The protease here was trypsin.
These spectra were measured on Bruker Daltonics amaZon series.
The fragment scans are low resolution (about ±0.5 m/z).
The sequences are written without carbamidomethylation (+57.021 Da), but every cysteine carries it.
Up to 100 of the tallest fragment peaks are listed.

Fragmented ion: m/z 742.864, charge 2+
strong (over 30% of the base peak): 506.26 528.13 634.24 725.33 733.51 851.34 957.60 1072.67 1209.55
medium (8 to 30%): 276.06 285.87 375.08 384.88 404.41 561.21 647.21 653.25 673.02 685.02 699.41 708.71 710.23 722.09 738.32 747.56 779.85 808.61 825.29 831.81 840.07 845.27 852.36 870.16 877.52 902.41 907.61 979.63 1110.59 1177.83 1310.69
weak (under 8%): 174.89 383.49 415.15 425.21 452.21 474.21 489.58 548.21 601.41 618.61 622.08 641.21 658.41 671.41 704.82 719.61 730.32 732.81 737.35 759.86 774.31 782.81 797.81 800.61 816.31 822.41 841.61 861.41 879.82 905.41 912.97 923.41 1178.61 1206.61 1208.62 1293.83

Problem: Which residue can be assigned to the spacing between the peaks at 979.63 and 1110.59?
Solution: For a gap of 130.96, the match is methionine (M), with residue mass 131.04.

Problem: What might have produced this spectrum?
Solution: [-17.0265]-QMGLDPILQMVTR
P(correct): 99%

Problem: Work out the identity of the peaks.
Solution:
y2	276.06
y3	375.08
y4	506.26
y5	634.24
y6	747.56
y8	957.60
y9	1072.67
y11++	622.08
b5	528.13
b7	738.32
b8	851.34
b9	979.63
b10	1110.59
b11	1209.55
b12	1310.69
y6-NH3	730.32
prec-H2O++	733.51
b8 isotope	852.36

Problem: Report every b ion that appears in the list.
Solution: b5, b7, b8, b9, b10, b11 and b12.

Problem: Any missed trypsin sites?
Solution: None were missed.